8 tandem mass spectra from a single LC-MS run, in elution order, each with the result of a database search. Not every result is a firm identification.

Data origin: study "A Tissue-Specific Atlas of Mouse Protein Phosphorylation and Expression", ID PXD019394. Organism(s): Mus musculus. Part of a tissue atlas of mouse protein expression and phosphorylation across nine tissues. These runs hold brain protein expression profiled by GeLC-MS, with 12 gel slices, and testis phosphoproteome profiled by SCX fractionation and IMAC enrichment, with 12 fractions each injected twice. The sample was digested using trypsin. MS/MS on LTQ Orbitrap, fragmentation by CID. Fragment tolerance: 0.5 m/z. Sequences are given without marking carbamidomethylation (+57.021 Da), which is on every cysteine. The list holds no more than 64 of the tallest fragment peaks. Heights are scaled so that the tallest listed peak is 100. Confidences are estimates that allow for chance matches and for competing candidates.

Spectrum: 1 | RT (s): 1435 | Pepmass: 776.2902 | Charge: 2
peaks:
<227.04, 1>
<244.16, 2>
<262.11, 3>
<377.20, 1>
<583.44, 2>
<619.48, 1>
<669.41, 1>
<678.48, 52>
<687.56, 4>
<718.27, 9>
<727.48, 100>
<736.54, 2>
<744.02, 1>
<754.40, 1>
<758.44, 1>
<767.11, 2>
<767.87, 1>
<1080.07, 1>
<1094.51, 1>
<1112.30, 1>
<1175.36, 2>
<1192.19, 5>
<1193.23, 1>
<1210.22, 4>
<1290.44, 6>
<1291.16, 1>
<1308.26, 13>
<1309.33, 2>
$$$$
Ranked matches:
1) SRPIES(+79.97)S(+79.97)EEDSR, very likely, 90%
Modifications: phosphorylation on S6 and phosphorylation on S7; Formula: C54H92N18O31P2; Matched intensity: 55%; Organism: Mus musculus; Order not shown by the fragments: S1-R2, P3-E5, S6-E9, S11-R12
Ion assignments: 727.48 -> prec-H3PO4^2; 1308.26 -> y10; 262.11 -> y2; 1309.33 -> y10 isotope; 583.44 -> b5; 1175.36 -> b9; 377.20 -> y3

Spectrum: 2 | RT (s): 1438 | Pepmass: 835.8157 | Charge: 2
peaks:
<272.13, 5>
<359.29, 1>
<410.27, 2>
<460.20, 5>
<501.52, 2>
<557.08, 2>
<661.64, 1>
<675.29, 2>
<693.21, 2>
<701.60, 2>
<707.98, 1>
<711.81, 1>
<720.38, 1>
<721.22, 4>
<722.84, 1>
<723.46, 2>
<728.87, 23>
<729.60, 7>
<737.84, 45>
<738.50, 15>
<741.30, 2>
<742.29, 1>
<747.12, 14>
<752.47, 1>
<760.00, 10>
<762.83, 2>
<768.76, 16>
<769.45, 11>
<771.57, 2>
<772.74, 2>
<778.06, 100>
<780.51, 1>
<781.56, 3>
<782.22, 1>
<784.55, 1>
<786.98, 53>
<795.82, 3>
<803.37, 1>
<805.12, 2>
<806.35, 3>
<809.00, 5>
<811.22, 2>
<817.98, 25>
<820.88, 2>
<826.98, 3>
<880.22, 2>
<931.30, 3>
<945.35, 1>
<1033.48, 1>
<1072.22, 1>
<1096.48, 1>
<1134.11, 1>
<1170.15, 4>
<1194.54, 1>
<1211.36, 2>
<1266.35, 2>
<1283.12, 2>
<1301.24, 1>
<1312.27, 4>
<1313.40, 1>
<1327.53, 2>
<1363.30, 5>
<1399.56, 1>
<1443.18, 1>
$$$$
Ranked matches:
1) ARLCSSSS(+79.97)S(+79.97)DTSPR, likely, 65%
2) ARLCSSS(+79.97)SS(+79.97)DTSPR, long shot, 15%
3) ARLCSSS(+79.97)S(+79.97)SDTSPR, long shot, 5%
4) something unlisted, long shot, 15%
Localization is not certain.
Organism: Mus musculus
Ion assignments, taking the likeliest candidate: 786.98 -> prec-H3PO4^2; 272.13 -> y2; 460.20 -> y4; 1170.15 -> y10; 826.98 -> prec-H2O^2; 811.22 -> y7-H3PO4

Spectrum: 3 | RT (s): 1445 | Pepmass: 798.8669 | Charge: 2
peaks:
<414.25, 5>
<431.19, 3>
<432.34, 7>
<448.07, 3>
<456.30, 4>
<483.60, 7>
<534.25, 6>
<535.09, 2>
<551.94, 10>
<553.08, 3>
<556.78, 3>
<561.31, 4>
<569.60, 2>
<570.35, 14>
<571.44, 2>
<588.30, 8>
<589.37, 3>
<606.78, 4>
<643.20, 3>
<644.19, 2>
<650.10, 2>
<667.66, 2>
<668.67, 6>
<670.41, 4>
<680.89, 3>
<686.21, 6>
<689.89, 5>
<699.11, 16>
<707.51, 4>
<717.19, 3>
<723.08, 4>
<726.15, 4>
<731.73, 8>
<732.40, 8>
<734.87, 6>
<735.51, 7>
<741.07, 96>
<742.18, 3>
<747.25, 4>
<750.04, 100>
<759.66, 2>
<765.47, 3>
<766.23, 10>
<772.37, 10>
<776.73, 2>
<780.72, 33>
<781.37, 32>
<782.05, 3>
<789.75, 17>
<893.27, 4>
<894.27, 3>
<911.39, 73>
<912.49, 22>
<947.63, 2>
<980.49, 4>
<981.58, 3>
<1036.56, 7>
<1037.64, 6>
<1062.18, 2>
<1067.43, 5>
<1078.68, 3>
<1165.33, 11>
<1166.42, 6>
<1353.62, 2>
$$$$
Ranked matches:
1) LSGSSSS(+79.97)PPREPSTK, likely, 70%
2) LSGSS(+79.97)SSPPREPSTK, long shot, 15%
3) LSGS(+79.97)SSSPPREPSTK, long shot, 10%
Localization is not certain.
Organism: Mus musculus
Ion assignments, taking the likeliest candidate: 750.04 -> prec-H3PO4^2; 911.39 -> y8; 912.49 -> y8 isotope; 789.75 -> prec-H2O^2; 699.11 -> y13^2; 1165.33 -> b11 or y10; 588.30 -> b7-H3PO4; 1036.56 -> b10; 686.21 -> b7; 1037.64 -> b10 isotope; 980.49 -> y9-H3PO4; 456.30 -> y8^2; 561.31 -> y5; 670.41 -> y12^2; 589.37 -> b7-H3PO4 isotope; 981.58 -> y9-H3PO4 isotope

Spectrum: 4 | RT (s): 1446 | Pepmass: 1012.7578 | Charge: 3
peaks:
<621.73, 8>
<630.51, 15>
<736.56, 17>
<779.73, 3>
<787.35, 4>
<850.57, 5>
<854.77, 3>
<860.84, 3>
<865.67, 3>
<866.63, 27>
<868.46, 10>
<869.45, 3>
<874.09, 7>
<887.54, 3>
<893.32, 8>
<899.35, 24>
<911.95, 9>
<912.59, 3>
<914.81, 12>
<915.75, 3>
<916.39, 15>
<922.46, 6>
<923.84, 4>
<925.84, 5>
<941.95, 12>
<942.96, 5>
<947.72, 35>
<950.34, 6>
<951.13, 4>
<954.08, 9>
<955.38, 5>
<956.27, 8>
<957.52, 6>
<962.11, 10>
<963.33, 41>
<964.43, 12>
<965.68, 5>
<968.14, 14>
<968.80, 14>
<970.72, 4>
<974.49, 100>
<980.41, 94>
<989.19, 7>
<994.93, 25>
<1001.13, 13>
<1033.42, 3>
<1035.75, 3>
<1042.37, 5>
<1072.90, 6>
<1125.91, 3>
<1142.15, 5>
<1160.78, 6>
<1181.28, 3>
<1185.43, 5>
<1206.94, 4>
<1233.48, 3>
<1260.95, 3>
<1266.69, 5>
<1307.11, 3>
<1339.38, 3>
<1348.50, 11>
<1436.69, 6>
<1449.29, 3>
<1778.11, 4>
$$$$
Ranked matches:
1) SSS(+79.97)PSSSSSPSRSPS(+79.97)PDSAASRPQSSPGSK, long shot, 15%
2) SSS(+79.97)PSSSSSPSRS(+79.97)PSPDSAASRPQSSPGSK, long shot, 10%
3) SSS(+79.97)PSSSSS(+79.97)PSRSPSPDSAASRPQSSPGSK, long shot, 5%
4) S(+79.97)SSPSSSSSPSRSPS(+79.97)PDSAASRPQSSPGSK, long shot, 5%
5) something unlisted, likely, 65%
Localization is not certain.
Ion assignments, taking the likeliest candidate: 980.41 -> prec-H3PO4^3; 866.63 -> y27-H3PO4^3 or y26^3; 994.93 -> b20-H2O^2; 899.35 -> y27^3; 736.56 -> y15^2; 916.39 -> b27^3; 630.51 -> y13^2; 968.80 -> b19^2; 1348.50 -> y27^2; 868.46 -> y17^2; 911.95 -> y18^2; 874.09 -> b9

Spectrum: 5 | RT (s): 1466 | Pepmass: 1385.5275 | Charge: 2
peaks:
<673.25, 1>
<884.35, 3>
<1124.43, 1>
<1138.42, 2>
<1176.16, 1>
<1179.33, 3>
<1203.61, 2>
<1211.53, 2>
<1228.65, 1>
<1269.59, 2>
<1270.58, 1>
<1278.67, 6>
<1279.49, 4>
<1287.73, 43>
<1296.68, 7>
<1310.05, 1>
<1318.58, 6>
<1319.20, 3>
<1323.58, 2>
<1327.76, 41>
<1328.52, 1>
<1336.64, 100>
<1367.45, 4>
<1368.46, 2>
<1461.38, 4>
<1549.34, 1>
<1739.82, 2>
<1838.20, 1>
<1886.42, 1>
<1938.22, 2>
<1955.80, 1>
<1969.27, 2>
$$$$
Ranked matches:
1) AKVEGSTGANCQEES(+79.97)EESGEES(+79.97)PAK, toss-up, 55%
2) AKVEGSTGANCQEES(+79.97)EES(+79.97)GEESPAK, long shot, 20%
3) AKVEGSTGANCQEESEES(+79.97)GEES(+79.97)PAK, long shot, 15%
Localization is not certain.
Organism: Mus musculus
Ion assignments, taking the likeliest candidate: 1336.64 -> prec-H3PO4^2; 1461.38 -> b14; 884.35 -> y8; 1179.33 -> b22-H3PO4^2; 1886.42 -> b17

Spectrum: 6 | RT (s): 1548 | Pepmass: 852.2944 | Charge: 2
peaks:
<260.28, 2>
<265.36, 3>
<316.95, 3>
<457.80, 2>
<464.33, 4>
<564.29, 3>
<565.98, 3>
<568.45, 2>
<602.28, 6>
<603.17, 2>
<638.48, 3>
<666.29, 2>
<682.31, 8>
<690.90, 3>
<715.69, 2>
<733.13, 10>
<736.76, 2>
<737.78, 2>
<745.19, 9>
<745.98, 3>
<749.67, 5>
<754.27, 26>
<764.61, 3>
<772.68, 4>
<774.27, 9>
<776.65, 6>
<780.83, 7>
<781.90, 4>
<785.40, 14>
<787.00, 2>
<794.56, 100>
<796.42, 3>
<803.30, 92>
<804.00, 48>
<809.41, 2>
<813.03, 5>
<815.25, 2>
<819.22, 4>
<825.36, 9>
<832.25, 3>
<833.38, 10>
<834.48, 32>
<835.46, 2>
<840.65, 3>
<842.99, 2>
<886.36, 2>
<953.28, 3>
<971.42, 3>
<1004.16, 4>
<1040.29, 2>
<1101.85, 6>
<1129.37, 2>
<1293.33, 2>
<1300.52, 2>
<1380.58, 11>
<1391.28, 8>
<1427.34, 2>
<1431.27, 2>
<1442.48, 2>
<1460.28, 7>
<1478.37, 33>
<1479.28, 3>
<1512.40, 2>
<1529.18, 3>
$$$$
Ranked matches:
1) KPSSSDS(+79.97)SDS(+79.97)DFER, toss-up, 50%
2) KPSSSDSS(+79.97)DS(+79.97)DFER, long shot, 30%
3) something unlisted, long shot, 20%
Localization is not certain.
Ion assignments, taking the likeliest candidate: 803.30 -> prec-H3PO4^2; 1478.37 -> y12; 733.13 -> y5; 1391.28 -> y11; 1460.28 -> y12-H2O; 602.28 -> b6; 1004.16 -> y8-H3PO4; 953.28 -> b9-H2O; 1479.28 -> y12 isotope; 1512.40 -> b13-NH3; 1431.27 -> b13-H3PO4; 603.17 -> b6 isotope; 1040.29 -> b10-H3PO4; 1293.33 -> y11-H3PO4

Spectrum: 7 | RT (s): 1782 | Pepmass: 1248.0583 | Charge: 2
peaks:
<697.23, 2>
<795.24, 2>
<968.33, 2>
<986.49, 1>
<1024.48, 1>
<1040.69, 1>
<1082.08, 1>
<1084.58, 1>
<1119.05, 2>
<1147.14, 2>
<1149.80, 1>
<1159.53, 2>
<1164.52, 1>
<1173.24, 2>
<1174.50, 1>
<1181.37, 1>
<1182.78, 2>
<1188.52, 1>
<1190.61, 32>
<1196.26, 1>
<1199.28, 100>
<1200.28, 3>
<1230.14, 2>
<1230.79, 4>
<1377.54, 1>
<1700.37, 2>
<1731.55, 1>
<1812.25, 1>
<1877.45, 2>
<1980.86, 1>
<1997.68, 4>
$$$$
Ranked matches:
1) IQCQAQQENLSGNNDEVS(+79.97)PKR, very likely, 90%
Modifications: phosphorylation on S18; Formula: C96H160N33O41PS; Matched intensity: 59%; Organism: Mus musculus; Order not shown by the fragments: I1-D15, E16-R21
Ion assignments: 1199.28 -> prec-H3PO4^2; 1997.68 -> b18-H3PO4; 697.23 -> y6-H3PO4; 795.24 -> y6

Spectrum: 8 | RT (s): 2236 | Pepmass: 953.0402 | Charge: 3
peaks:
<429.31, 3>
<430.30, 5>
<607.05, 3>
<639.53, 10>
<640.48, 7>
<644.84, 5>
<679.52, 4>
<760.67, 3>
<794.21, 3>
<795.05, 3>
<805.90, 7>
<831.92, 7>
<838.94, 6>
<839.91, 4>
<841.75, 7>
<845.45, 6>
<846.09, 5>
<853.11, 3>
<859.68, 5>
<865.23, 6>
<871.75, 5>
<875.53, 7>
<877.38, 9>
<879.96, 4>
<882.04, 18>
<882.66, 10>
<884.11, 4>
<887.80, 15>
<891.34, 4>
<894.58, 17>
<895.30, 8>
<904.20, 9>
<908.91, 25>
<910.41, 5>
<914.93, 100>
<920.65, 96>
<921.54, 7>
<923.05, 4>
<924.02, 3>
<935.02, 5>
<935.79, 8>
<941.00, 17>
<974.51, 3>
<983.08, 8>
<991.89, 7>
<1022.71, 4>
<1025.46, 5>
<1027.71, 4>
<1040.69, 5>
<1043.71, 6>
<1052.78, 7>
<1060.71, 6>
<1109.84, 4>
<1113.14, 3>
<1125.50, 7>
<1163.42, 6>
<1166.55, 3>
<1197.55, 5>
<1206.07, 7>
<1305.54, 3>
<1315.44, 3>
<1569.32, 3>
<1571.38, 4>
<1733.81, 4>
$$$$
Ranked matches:
1) LDSSEMDHS(+79.97)ENEDYTMSS(+79.97)PLPGKK, likely, 65%
2) LDSSEMDHS(+79.97)ENEDYTMS(+79.97)SPLPGKK, long shot, 10%
3) LDS(+79.97)SEMDHSENEDYTMSS(+79.97)PLPGKK, long shot, 5%
4) LDSS(+79.97)EMDHSENEDYTMSS(+79.97)PLPGKK, long shot, 5%
Localization is not certain.
Organism: Mus musculus
Ion assignments, taking the likeliest candidate: 914.93 -> b8 or y23^3; 920.65 -> prec-H3PO4^3; 639.53 -> y6; 882.66 -> y23-H3PO4^3; 877.38 -> y22^3; 983.08 -> b16^2; 1125.50 -> y10; 1163.42 -> y19^2; 1060.71 -> b18-H3PO4^2; 644.84 -> y11^2; 923.05 -> y16-H3PO4^2; 1027.71 -> y10-H3PO4; 1305.54 -> y12-H3PO4; 1569.32 -> b13; 429.31 -> y4